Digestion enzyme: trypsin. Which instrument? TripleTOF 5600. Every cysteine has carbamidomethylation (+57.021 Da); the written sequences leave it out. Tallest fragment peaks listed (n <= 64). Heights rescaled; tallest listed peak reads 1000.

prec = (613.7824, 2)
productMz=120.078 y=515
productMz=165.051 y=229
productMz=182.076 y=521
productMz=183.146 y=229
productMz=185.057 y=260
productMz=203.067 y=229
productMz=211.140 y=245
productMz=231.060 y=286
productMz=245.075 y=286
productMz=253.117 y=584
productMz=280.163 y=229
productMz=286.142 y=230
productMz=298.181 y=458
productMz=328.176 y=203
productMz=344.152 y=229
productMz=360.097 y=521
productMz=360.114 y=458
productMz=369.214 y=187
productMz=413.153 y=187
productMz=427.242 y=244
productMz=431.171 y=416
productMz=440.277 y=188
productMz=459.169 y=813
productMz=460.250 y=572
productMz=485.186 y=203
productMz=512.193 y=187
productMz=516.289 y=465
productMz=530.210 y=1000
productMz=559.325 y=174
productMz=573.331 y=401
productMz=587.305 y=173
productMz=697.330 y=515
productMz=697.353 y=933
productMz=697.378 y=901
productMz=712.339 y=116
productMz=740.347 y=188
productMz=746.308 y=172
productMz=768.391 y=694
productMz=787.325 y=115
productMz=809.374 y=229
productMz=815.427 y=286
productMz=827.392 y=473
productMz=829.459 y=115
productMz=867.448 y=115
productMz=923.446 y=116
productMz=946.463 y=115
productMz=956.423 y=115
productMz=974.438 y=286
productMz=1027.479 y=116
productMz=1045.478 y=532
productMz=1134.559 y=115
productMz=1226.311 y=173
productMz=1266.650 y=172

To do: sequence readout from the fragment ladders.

The precursor sits at m/z 613.7824 with charge 2+, so the neutral mass is 1225.550 Da.

The y series goes from the C-terminus, and its starting value is water plus a proton (19.018):
y2 253.117: +234.099 = perhaps A + Y, or F + S, or H + P (order unknown)
y? 697.353: +444.236 = residues not identified by this step
y? 768.391: +71.038 = A
y? 867.448: +99.057 = V
How far from the last y ion to MH+? 359.11 = residues not identified by this step

b-ion ladder, read starting at the N-terminus, from a single proton (1.007):
b2 231.060: +230.053 = maybe D + D
b3 360.097: +129.037 = E
b4 459.169: +99.072 = V
b5 530.210: +71.041 = A
b7 740.347: +210.137 = perhaps L/I + P (order unknown)
b9 974.438: +234.091 = perhaps A + Y, or F + S (order unknown)
b10 1045.478: +71.040 = A
Mass difference, last b ion to MH+ minus H2O: 163.07 = Y

Reading, N- to C-terminus: [gap 230.053]EVA[gap 210.137][gap 234.091]AY (unresolved stretches are given as masses).

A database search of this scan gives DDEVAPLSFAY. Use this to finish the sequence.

230.053 Da is DD, whose residues add up to 230.054.
210.137 Da is PL, whose residues add up to 210.137.
234.091 Da is SF, whose residues add up to 234.100.
Peptide mass: 1225.550 Da (calculated).

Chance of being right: 99%
Matched peaks:
  120.078 imm(F)
  203.067 a2+
  231.060 b2+
  245.075 DE internal
  253.117 y2+
  360.097 b3+
  369.214 APLS internal
  459.169 b4+
  512.193 b5-H2O+
  530.210 b5+
  697.353 y6+
  740.347 b7+
  768.391 y7+
  809.374 b8-H2O+
  867.448 y8+
  956.423 b9-H2O+
  974.438 b9+
  1027.479 b10-H2O+
  1045.478 b10+